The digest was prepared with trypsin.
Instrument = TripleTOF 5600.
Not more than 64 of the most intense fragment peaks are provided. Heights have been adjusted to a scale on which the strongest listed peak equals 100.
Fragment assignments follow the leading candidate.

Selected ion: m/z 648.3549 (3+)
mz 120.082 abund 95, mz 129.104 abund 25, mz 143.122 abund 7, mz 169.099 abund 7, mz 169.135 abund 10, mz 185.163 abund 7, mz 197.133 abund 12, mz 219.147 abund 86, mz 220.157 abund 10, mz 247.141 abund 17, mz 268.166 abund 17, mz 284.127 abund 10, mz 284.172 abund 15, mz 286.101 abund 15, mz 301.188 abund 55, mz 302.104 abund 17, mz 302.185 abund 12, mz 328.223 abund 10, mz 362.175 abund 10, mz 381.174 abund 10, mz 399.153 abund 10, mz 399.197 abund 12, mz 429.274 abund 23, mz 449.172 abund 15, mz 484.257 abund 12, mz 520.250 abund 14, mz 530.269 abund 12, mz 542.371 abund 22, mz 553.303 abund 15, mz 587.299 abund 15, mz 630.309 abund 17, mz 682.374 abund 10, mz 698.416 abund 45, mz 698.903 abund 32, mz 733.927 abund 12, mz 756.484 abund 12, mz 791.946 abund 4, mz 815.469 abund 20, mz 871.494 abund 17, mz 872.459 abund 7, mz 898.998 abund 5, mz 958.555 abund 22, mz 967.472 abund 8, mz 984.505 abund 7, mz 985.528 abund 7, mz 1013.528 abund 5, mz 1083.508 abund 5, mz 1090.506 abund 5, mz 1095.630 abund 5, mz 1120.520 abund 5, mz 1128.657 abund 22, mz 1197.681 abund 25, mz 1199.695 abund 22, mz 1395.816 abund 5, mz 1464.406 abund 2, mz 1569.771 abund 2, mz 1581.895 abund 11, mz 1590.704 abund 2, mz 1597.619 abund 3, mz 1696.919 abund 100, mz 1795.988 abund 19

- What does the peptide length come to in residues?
  Peptide length = 19 residues.

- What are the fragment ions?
  y3 +PGK = 301.188; y4 +K = 429.274; y5 +I = 542.371; y6^2 +I = 328.223; y7 +T = 756.484; y9 +DS = 958.555; y11 +GL = 1128.657; y12 +A = 1199.695; y14 +PV = 1395.816; y14^2 = 698.416; y15^2 +A = 733.927; y16 +D = 1581.895; y17 +D = 1696.919; y18 +V = 1795.988; b2 +FV = 247.141; b3 +D = 362.175; b10-18 = 967.472; a2 = 219.147; int(APV) = 268.166; int(DDAP) = 399.153; imm F = 120.082

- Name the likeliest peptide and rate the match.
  {"FVDDAPVAGLDSTIIKPGK": "firm, 99%"}

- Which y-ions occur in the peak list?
  y3, y4, y5, y6, y7, y9, y11, y12, y14, y15, y16, y17 and y18.

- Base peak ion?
  m/z 1696.919 represents y17, namely the last 17 residues (DDAPVAGLDSTIIKPGK), charge 1+.

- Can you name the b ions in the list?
  b2 and b3.